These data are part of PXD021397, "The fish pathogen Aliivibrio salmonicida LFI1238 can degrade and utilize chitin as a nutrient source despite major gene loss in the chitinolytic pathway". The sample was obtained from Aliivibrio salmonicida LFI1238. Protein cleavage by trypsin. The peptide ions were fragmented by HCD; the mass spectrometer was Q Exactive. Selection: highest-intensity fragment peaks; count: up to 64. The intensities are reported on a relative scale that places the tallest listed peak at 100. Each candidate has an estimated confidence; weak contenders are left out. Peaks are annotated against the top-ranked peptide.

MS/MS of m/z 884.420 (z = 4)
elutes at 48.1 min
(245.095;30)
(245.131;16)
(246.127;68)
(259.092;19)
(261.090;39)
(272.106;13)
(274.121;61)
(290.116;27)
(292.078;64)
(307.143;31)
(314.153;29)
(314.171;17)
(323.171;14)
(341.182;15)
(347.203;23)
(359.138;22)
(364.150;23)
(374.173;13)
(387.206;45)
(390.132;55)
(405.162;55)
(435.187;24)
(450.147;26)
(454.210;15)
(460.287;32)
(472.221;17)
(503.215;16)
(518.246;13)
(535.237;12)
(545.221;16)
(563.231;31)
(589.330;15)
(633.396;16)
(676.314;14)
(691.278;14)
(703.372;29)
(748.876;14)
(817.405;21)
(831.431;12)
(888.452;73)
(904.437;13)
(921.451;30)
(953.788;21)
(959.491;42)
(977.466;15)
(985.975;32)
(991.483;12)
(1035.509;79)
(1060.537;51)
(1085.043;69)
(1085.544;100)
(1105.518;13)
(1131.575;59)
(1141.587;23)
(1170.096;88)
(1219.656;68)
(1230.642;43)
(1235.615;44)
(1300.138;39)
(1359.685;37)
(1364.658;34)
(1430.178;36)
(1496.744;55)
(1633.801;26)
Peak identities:
- IM internal, 245.131
- C[+57.0215]L-CO internal, 246.127
- EE internal, 259.092
- ME internal, 261.090
- b3-H2O, 272.106
- C[+57.0215]L internal, 274.121
- b3, 290.116
- MC[+57.0215] internal, 292.078
- EIA internal, 314.171
- y3, 347.203
- IME internal, 374.173
- C[+57.0215]LI internal, 387.206
- MEE internal, 390.132
- MC[+57.0215]L internal, 405.162
- b4, 450.147
- y4, 460.287
- IMEE internal, 503.215
- MC[+57.0215]LI internal, 518.246
- a5, 535.237
- b5-H2O, 545.221
- b5, 563.231
- y5, 589.330
- b6, 676.314
- y6, 703.372
- y14 2+, 748.876
- y15 2+, 817.405
- y7, 831.431
- y8, 888.452
- y17 2+, 921.451
- y26 3+, 953.788
- y9, 959.491
- y18-NH3 2+, 977.466
- y18 2+, 985.975
- y27 3+, 991.483
- y19 2+, 1035.509
- y10, 1060.537
- y20 2+, 1085.043
- y20 2+ isotope, 1085.544
- y11, 1131.575
- y21 2+, 1141.587
- y22 2+, 1170.096
- y12, 1230.642
- y23 2+, 1235.615
- y24 2+, 1300.138
- y13, 1359.685
- y25 2+, 1364.658
- y26 2+, 1430.178
- y14, 1496.744
- y15, 1633.801
Match: SAMC[+57.0215]LIMEEMGLVVEAHHHEVATAGQNEIATR (99%)
Modified residues: carbamidomethylation on C4
Elemental formula: C147H240N44O49S4
Explained intensity: 84%
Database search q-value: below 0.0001
Protein match: Glutamine synthetase (glnA, B6EGQ9)
Order taken from the database: S1-M3, A16-H17, A30-R32